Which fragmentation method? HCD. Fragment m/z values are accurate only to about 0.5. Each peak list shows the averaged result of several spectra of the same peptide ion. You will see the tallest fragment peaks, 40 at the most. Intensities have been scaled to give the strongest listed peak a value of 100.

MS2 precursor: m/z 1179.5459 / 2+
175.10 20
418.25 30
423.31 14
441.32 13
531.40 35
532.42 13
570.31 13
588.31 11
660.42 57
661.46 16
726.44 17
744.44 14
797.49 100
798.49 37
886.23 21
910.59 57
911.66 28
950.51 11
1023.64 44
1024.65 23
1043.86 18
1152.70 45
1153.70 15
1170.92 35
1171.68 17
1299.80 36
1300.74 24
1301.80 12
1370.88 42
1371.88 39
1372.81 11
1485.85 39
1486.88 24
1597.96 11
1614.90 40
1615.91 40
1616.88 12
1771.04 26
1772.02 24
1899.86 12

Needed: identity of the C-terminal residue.
R = arginine.

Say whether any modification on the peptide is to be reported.
No, none.

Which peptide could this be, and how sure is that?
GGSAGEEGVEDAFELLHEINER
Confidence: very high

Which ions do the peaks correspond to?
175.10 (y(1)) | 418.25 (y(3)) | 531.40 (y(4)) | 660.42 (y(5)) | 797.49 (y(6)) | 910.59 (y(7)) | 1023.64 (y(8)) | 1152.70 (y(9)) | 1299.80 (y(10)) | 1370.88 (y(11)) | 1485.85 (y(12)) | 1614.90 (y(13)) | 1771.04 (y(15)) | 886.23 (y(15)(2+)) | 1899.86 (y(16)) | 950.51 (y(16)(2+)) | 1043.86 (y(18)(2+)) | 588.31 (b(7)) | 744.44 (b(9)) | 441.32 (b(6)-18) | 570.31 (b(7)-18) | 726.44 (b(9)-18) | 1170.92 (precursor-18(2+)) | 532.42 (y(4)+i) | 661.46 (y(5)+i) | 798.49 (y(6)+i) | 911.66 (y(7)+i) | 1024.65 (y(8)+i) | 1153.70 (y(9)+i) | 1300.74 (y(10)+i) | 1371.88 (y(11)+i) | 1486.88 (y(12)+i) | 1615.91 (y(13)+i) | 1772.02 (y(15)+i)